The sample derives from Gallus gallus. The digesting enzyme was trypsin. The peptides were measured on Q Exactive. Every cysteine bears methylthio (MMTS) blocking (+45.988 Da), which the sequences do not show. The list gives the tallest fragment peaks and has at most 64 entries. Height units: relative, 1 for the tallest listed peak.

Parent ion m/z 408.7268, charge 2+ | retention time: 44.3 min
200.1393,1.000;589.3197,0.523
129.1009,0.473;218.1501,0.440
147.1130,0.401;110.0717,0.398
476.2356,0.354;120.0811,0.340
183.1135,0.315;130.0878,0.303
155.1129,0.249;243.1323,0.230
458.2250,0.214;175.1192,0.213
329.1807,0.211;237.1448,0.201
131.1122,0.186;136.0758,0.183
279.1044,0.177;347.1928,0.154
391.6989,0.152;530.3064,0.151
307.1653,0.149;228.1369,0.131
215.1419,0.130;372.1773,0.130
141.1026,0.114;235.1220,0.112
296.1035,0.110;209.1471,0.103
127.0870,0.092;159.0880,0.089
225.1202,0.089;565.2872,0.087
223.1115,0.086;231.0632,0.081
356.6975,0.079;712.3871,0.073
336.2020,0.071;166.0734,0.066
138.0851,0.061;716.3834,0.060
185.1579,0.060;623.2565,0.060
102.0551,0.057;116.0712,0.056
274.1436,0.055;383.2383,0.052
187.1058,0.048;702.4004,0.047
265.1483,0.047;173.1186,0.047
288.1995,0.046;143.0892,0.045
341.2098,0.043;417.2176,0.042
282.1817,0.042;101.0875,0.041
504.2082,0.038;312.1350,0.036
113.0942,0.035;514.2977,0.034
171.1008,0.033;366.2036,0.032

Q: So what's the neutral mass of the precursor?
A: Evaluating 2 × (m/z − 1.00728) gives 815.439 Da.

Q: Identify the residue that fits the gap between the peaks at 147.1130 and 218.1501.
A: The difference is 71.0371, which corresponds to alanine (A), residue mass 71.0371.

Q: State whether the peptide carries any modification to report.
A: No, none.

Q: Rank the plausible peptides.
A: NLLEEAK
ID confidence: firm, 99%

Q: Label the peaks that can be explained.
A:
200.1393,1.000 a2;589.3197,0.523 y5
129.1009,0.473 y1-H2O;218.1501,0.440 y2
147.1130,0.401 y1;110.0717,0.398 none
476.2356,0.354 y4;120.0811,0.340 none
183.1135,0.315 none;130.0878,0.303 y1-NH3
155.1129,0.249 none;243.1323,0.230 none
458.2250,0.214 y4-H2O;175.1192,0.213 none
329.1807,0.211 y3-H2O;237.1448,0.201 none
131.1122,0.186 none;136.0758,0.183 none
279.1044,0.177 none;347.1928,0.154 y3
391.6989,0.152 none;530.3064,0.151 none
307.1653,0.149 none;228.1369,0.131 b2
215.1419,0.130 none;372.1773,0.130 int(LEE)
141.1026,0.114 none;235.1220,0.112 none
296.1035,0.110 none;209.1471,0.103 none
127.0870,0.092 none;159.0880,0.089 none
225.1202,0.089 none;565.2872,0.087 none
223.1115,0.086 none;231.0632,0.081 none
356.6975,0.079 none;712.3871,0.073 none
336.2020,0.071 none;166.0734,0.066 none
138.0851,0.061 none;716.3834,0.060 none
185.1579,0.060 none;623.2565,0.060 none
102.0551,0.057 imm. E;116.0712,0.056 none
274.1436,0.055 none;383.2383,0.052 none
187.1058,0.048 none;702.4004,0.047 y6
265.1483,0.047 none;173.1186,0.047 none
288.1995,0.046 none;143.0892,0.045 none
341.2098,0.043 none;417.2176,0.042 none
282.1817,0.042 none;101.0875,0.041 none
504.2082,0.038 none;312.1350,0.036 none
113.0942,0.035 none;514.2977,0.034 none
171.1008,0.033 none;366.2036,0.032 none

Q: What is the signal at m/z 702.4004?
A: The peak at m/z 702.4004 is assigned to y6, which represents the last 6 residues (LLEEAK), charge 1+.

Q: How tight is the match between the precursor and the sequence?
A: Calc. m/z 408.7267, error +0.2 ppm.

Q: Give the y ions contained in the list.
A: y1, y2, y3, y4, y5 and y6.

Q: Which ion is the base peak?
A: Identity of m/z 200.1393: a2 - the first 2 residues (NL), charge 1+, minus CO.